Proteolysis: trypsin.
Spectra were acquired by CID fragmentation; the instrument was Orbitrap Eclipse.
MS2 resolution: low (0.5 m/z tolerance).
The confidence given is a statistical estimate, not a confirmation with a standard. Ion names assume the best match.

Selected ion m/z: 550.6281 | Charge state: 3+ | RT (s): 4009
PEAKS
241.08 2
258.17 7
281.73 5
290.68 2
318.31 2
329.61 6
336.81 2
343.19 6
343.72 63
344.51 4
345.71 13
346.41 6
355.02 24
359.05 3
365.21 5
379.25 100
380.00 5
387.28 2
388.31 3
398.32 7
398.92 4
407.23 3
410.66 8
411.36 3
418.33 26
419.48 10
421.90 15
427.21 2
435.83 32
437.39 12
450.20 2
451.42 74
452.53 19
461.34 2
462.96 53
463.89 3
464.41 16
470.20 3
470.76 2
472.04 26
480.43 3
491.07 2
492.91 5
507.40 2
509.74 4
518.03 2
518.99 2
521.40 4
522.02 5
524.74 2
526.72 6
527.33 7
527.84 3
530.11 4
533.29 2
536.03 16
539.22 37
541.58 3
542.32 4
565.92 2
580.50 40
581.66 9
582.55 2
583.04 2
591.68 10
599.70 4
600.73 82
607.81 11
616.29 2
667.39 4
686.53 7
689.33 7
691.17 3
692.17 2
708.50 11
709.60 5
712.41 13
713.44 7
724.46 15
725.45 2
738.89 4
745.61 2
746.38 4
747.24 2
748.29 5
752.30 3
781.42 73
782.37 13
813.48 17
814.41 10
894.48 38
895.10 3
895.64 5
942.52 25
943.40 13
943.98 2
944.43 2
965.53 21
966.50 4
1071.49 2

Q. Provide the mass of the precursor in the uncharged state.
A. Applying (m/z − 1.00728) × 3 yields 1648.862 Da.

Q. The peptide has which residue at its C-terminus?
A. Lysine (K).

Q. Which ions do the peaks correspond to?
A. [(355.02, "y(3)(2+)"), (451.42, "y(1)"), (452.53, "y(1) isotope"), (462.96, "b(5)-H2O(2+)"), (472.04, "b(5)(2+)"), (536.03, "b(6)(2+)"), (580.50, "y(2)"), (581.66, "y(2) isotope"), (600.73, "b(7)(2+)"), (708.50, "y(3)"), (709.60, "y(3) isotope"), (712.41, "b(3)"), (713.44, "b(3) isotope"), (813.48, "b(4)"), (814.41, "b(4) isotope"), (942.52, "b(5)"), (943.40, "b(5) isotope")]

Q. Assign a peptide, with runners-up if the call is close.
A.
* [+304.2071]-FEMTEQEK[+304.2071]	0.99

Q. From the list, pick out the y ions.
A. y1, y2 and y3.

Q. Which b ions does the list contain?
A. b3, b4, b5, b6 and b7.

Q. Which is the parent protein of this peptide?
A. Sarcolemmal membrane-associated protein (Slmap, Q3URD3), residues 785 to 792.

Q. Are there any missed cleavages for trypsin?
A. Missed sites: 0.